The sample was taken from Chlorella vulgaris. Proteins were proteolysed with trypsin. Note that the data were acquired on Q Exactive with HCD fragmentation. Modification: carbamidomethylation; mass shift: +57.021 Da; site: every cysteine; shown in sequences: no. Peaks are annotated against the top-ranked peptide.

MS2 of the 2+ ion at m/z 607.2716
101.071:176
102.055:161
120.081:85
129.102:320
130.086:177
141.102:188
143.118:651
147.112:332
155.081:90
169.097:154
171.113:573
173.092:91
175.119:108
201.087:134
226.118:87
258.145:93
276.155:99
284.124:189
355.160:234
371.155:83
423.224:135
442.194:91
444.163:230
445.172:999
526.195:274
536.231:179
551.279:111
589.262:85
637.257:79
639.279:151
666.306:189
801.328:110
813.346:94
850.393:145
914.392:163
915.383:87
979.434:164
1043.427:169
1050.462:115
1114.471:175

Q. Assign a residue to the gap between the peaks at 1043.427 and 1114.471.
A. Spacing 71.044 -> alanine (A), residue mass 71.037.

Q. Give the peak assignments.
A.
147.11,y1
276.16,y2
423.22,y3
551.28,y4
666.31,y5
813.35,y6
914.39,y7
1043.43,y8
1114.47,y9
171.11,b2
129.10,y1-H2O
130.09,y1-NH3
258.15,y2-H2O
850.39,y7-CH4SO
979.43,y8-CH4SO
143.12,a2
101.07,Q immonium
102.06,E immonium
120.08,F immonium

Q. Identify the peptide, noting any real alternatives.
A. VAETM(+15.99)DQFEK
Estimated probability: 99%

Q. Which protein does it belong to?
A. Uncharacterized protein (D9Q98_010162, A0A9D4YWY1), residues 115 to 124.

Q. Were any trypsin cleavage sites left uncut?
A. Missed sites: 0.